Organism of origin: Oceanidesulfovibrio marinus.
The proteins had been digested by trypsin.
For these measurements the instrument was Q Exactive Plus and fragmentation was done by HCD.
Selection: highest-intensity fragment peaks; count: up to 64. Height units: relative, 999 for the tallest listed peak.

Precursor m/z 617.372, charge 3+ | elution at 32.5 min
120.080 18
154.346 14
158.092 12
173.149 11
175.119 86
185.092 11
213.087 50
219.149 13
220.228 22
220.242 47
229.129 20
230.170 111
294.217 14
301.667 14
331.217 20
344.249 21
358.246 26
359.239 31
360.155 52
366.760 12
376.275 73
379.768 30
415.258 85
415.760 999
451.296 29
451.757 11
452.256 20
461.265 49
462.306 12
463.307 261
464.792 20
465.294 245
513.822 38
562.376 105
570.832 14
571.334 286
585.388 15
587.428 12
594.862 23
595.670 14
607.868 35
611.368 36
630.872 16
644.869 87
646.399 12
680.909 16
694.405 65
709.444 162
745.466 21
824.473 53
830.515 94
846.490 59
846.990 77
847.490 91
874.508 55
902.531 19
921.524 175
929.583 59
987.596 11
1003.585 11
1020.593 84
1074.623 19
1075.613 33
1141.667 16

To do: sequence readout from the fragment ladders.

With m/z 617.372 and charge 3+, the precursor has a neutral mass of 1849.094 Da.

y ladder (C-terminus first), start = water + proton (19.018):
y1 376.275: +357.257 = K(+229.16)
y2 463.307: +87.032 = S
y3 562.376: +99.069 = V
y4 709.444: +147.068 = F
y5 824.473: +115.029 = D
y6 921.524: +97.051 = P
y7 1020.593: +99.069 = V
Intact peptide (MH+) less the final y ion: 829.51 = a stretch of undetermined residues

Stepping through the b ions from the N-terminus, beginning from a proton (1.007):
b1 587.428: +586.421 = K(+229.16) with the terminal +229.16
b? 830.515: +243.087 = a gap (could be D + Q, or E + N, or G + W, in either order)
b? 929.583: +99.068 = V
b? 1141.667: +212.084 = a gap (could be D + P, in either order)

These steps get as far as [+229.1629]-K[+229.1629]<gap 243.087>VPDFVSK[+229.1629], leaving the gaps open.

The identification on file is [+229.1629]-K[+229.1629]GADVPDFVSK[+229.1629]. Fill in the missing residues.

- GAD: calculated 243.086, observed 243.087
Whole peptide: calculated 1849.092 Da, measured 1849.094.

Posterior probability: 0.99
Explained peaks:
  376.275 y1
  463.307 y2
  562.376 y3
  709.444 y4
  824.473 y5
  921.524 y6
  461.265 y6++
  1020.593 y7
  587.428 b1
  294.217 b1++
  358.246 b3++
  830.515 b4
  415.760 b4++
  929.583 b5
  465.294 b5++
  513.822 b6++
  1141.667 b7
  571.334 b7++
  644.869 b8++
  694.405 b9++
  452.256 y6-H2O++
  611.368 precursor-H2O+++
  185.092 int PD-CO
  213.087 int PD
  360.155 int PDF
  120.080 immonium F
  230.170 cleaved tag
Likely co-fragmented peptide: [+229.1629]-TTLTVELAR [z=2] - y1 175.119, y3 359.239, b4 646.399, b5 745.466, b6 874.508, y8 902.531, b7 987.596